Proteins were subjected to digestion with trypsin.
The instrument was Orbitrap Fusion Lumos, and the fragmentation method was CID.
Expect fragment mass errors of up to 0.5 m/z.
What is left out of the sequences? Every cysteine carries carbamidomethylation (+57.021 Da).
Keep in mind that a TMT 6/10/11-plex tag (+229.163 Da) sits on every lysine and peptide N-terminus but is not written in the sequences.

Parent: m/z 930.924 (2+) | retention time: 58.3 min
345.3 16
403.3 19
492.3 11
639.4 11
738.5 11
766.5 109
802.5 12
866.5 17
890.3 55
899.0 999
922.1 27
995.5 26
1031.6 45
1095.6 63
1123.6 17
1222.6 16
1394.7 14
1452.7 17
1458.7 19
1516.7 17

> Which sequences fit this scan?
* DFM(ox)VQGGDFSEGNGR | 99%

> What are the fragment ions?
{"b1": 345.3, "y4": 403.3, "b2": 492.3, "b3": 639.4, "b4": 738.5, "y7": 766.5, "b5": 866.5, "prec-H2O^2": 922.1, "y10": 995.5, "b8": 1095.6, "b11": 1458.7}

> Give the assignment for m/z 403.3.
The m/z 403.3 peak is y4, meaning the last 4 residues (GNGR), charge 1+.

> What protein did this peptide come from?
Peptidyl-prolyl cis-trans isomerase G (PPIG, Q13427), residues 71 to 85.

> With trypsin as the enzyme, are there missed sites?
Missed cleavages: none.

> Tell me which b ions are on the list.
b1, b2, b3, b4, b5, b8 and b11.